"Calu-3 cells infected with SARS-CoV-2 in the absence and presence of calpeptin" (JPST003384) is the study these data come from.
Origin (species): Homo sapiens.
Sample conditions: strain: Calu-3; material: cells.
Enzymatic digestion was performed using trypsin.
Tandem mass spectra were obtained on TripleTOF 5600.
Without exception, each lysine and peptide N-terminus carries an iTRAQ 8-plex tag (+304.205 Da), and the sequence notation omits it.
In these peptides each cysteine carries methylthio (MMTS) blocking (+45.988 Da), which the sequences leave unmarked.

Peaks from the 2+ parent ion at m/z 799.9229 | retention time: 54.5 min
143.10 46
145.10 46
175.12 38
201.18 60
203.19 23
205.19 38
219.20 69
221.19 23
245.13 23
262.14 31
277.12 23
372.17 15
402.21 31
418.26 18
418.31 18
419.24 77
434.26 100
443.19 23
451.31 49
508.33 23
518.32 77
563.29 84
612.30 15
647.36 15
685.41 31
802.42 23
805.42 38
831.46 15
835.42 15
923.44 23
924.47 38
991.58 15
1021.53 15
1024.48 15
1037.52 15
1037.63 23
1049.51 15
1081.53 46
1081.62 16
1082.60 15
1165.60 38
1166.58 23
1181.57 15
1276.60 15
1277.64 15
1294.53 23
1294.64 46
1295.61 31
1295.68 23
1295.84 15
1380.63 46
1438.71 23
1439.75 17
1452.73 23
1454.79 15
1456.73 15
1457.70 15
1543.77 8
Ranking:
1) EELEFEVPFR - 0.99
Intensity explained: 32%; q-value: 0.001; Source protein: FACT complex subunit SPT16 (SUPT16H, Q9Y5B9); Residues: 793-802
Peak labels: b1+ = 434.26, b2+ = 563.29, y3+ = 419.24, y4+ = 518.32, b6+ = 1081.53, b4+ = 805.42, y1+ = 175.12, y9+ = 1165.60, y3-NH3+ = 402.21, y5+ = 647.36, b8+ = 1277.64